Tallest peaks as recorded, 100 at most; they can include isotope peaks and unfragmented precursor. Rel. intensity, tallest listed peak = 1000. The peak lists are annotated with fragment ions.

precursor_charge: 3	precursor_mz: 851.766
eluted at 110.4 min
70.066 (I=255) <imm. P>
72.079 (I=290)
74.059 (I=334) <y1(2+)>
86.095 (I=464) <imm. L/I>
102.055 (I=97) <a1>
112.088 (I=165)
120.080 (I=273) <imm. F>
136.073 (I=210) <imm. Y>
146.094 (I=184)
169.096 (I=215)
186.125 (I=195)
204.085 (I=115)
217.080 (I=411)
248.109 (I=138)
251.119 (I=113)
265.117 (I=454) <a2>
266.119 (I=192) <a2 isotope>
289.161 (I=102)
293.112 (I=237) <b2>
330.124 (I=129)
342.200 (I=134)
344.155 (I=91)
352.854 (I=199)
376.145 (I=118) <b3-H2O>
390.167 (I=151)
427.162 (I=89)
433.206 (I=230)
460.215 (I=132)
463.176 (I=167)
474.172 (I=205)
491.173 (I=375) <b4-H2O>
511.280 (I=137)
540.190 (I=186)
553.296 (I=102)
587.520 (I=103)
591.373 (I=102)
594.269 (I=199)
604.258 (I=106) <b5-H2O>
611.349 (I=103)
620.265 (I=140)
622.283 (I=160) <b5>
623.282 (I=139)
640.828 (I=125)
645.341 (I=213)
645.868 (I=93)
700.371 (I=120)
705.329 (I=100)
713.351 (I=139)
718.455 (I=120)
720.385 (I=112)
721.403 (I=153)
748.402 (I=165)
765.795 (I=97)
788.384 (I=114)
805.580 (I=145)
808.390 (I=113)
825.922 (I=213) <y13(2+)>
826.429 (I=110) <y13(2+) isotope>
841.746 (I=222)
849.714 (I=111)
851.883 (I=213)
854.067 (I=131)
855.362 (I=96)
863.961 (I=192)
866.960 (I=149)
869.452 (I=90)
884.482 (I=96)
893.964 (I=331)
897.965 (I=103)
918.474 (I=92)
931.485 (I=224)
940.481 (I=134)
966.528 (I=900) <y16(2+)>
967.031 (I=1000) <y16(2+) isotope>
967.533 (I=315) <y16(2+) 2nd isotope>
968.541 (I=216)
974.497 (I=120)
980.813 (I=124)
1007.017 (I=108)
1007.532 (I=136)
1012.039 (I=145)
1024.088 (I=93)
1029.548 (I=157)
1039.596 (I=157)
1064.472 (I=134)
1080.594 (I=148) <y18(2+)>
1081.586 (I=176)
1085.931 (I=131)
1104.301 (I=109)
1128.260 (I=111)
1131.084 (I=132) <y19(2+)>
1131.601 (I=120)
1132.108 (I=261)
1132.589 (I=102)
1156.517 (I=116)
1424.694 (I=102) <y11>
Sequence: EYTDLPALLIQQIEHFFANYK, very likely, 90%
Formula: C121H177N27O34 | Bond coverage: 6 of 20 | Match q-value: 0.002

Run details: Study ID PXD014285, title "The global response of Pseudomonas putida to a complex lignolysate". The sample originates from Pseudomonas putida KT2440. Sample conditions: strain: KT2440; material: cell pellet; time: 10 hours. Proteolysis was carried out with trypsin. Source instrument: 6550 iFunnel Q-TOF LC/MS.